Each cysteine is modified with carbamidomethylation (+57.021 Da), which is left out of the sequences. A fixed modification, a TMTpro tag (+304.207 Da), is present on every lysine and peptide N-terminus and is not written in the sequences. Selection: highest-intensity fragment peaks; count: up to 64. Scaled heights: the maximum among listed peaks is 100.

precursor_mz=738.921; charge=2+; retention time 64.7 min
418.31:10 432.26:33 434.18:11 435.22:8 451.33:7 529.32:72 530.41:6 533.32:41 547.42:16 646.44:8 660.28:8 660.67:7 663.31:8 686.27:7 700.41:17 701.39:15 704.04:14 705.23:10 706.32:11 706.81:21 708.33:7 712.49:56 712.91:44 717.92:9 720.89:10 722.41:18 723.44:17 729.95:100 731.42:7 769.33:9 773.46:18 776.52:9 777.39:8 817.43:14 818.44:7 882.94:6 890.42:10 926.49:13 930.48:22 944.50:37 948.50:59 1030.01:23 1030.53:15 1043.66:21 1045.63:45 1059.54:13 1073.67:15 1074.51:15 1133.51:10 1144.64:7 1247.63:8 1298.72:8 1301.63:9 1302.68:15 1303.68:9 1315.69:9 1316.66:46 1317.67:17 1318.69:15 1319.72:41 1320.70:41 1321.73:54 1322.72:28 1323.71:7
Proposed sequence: ELLAQADVASR
How sure: near certain, 99%
Mods: only the fixed ones | Calculated mass: 1475.8268 Da | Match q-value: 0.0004 | Source protein: Alanine-rich protein (KY5_1831c, A0A291Q559) | Species: Streptomyces formicae | Neutral mass: 1475.827 Da | Order not fixed by the main ion series: Q5-D7, A9-S10
Fragment matches: y4 432.26, y8 817.43, y9 930.48, y10 1043.66, b1 434.18, b4 731.42, b7 1045.63, b8 1144.64, b10 1302.68, b2-H2O 529.32, b2 or y5 547.42, p-H2O++ 729.95, b2-H2O iso1 530.41, y8 iso1 818.44, b10 iso1 1303.68

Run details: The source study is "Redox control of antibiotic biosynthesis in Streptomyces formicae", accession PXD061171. The analysed material came from Streptomyces formicae. Sample details: material: whole-cell biomass; medium: SFM agar; time: 5 days growth. Enzyme used for proteolysis: trypsin. The fragmentation method was CID, and the measurements were made on Orbitrap Eclipse. Fragment tolerance: 0.5 m/z.